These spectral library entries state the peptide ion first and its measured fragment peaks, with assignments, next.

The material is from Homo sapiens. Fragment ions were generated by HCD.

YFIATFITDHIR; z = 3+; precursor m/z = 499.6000
120.081 84 imm. F
123.081 9
129.102 22
130.065 4
130.086 9
131.070 4
133.086 75
136.075 100 imm. Y
137.060 5
141.102 8
143.081 9
147.112 16
155.070 10
156.102 13
157.133 14 int(IA-CO)
169.097 9
173.079 5
173.093 4 int(AT)
175.119 35 y1+
177.112 23
183.149 8
185.128 16 int(IA)
195.122 5
199.096 8
199.180 5
201.124 5
211.143 10
221.128 14 int(TF-CO)
233.164 26 int(FI-CO)
248.034 5
249.123 13 int(TF)
251.149 10 int(HI)
261.158 12 int(FI)
268.164 4
283.144 62 a2+
283.173 7
288.064 4
288.203 9 y2+
292.060 9
302.149 12
311.137 16 b2+
322.186 12
332.090 5
336.085 5
421.756 4
422.259 4
425.261 35 y3+
427.779 8
462.265 4
482.280 5
501.770 8 y8++
537.287 4 y9++
540.286 13 y4+
561.334 10
585.411 4
641.337 54 y5+
674.424 8
674.857 8
745.454 4
754.420 34 y6+
786.459 5
901.486 29 y7+
1002.532 19 y8+
1073.572 14 y9+
Certainty: high, 99%

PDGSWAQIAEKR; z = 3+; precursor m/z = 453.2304
129.065 3
129.102 7
130.065 26
159.091 34 imm. W
175.118 29 y1+
185.091 14 a2+
197.128 4
200.102 7 int(AQ)
213.085 14 b2+
240.133 4
252.150 9 y4++
258.116 9
260.086 4 int(DGS)
270.107 13 b3+
274.117 4 int(SW)
276.114 4
285.119 10
286.186 4 y2-NH3+
293.633 7
303.212 52 y2+
307.630 8
308.691 7 y5++
313.128 8 int(GSW-H2O)
331.138 4 int(GSW)
339.128 9 b4-H2O+
357.138 11 b4+
363.714 7 y6-H2O++
364.208 12 y6-NH3++
390.719 3
402.175 5 int(GSWA)
408.238 5 y7++
428.151 4
432.254 23 y3+
447.561 3
457.202 3
467.186 4
485.196 8
486.265 5 y4-NH3+
492.764 4 y8-NH3++
497.211 4
499.190 4
501.277 6 y8++
503.291 100 y4+
515.222 11 a5+
525.206 9 b5-H2O+
543.217 14 b5+
544.793 3 y9++
573.304 12 y10++
586.258 8 a6+
596.243 12 b6-H2O+
614.253 15 b6+
616.374 68 y5+
630.817 13 y11++
631.311 13
632.280 4
724.301 5 b7-H2O+
726.421 4 y6-H2O+
727.407 21 y6-NH3+
742.311 12 b7+
744.432 33 y6+
780.431 4
798.443 6 y7-NH3+
815.468 26 y7+
1001.546 3 y8+
Certainty: high, 99%